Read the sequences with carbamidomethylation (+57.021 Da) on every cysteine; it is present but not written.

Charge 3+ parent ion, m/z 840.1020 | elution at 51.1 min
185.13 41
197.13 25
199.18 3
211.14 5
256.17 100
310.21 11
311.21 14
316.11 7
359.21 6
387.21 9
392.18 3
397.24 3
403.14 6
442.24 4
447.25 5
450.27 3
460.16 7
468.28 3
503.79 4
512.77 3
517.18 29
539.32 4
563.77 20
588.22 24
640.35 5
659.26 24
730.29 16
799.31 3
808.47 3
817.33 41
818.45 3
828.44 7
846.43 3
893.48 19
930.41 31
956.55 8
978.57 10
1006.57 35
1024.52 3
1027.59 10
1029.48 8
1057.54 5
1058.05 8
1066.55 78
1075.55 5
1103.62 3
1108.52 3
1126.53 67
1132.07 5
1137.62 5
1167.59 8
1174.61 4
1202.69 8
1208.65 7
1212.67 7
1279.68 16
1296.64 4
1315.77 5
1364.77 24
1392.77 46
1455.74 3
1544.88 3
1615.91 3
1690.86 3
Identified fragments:
| m/z | ion |
|---|---|
| 316.11 | y2 +CH |
| 403.14 | y3 +S |
| 460.16 | y4 +G |
| 517.18 | y5 +G |
| 588.22 | y6 +A |
| 659.26 | y7 +A |
| 730.29 | y8 +A |
| 817.33 | y9 +S |
| 930.41 | y10 +I |
| 1029.48 | y11 +V |
| 1126.53 | y12 +P |
| 563.77 | y12 2+ |
| 1296.64 | y14 +GI |
| 1690.86 | y18 |
| 1066.55 | y22 2+ |
| 1132.07 | y23 2+ +M |
| 1167.59 | y24 2+ +A |
| 185.13 | b2 +AL |
| 256.17 | b3 +A |
| 387.21 | b4 +M |
| 828.44 | b8 |
| 1279.68 | b13 |
| 640.35 | b13 2+ |
| 1392.77 | b14 +I |
| 799.31 | y9-H2O |
| 1108.52 | y12-H2O |
| 1057.54 | y22-H2O 2+ |
| 359.21 | a4 |
| 1364.77 | a14 |
| 197.13 | int. PV |
| 211.14 | int. IP |
| 310.21 | int. IPV |
| 397.24 | int. PVIS |
| 442.24 | int. PTSR |
| 468.28 | int. PSIGI |
| 539.32 | int. PVISAA |
| 1058.05 | y22-H2O 2+ iso1 |
What it could be:
#1 ALAMPTSRPPSIGIPVISAAAGGSCH (prob. 99%)
Modified residues: only the fixed ones
Monoisotopic mass: 2517.2832 Da
Bond coverage: 17 of 25
Protein match: Hydrogenase expression/formation protein HoxO (hoxO, P31910)
Position in protein: 136-161
Order taken from the database: A1-L2, P5-R8, P9-I12, C25-H26

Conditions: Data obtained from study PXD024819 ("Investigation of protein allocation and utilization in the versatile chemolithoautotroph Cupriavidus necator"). In terms of species, the sample is from Cupriavidus necator H16. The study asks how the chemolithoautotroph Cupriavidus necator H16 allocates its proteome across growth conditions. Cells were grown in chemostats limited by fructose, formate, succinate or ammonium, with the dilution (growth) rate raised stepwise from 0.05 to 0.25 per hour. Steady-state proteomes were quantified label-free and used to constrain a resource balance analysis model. Experimental condition: strain: H16 (DSM 428); genome: GCA_000009285.2; material: whole cells; setting: chemostat steady state; medium: minimal medium, ammonium limitation (fructose carbon source); dilution rate: 0.20 per hour. Peptides were produced with trypsin as the protease. Data were collected with HCD fragmentation on Q Exactive HF.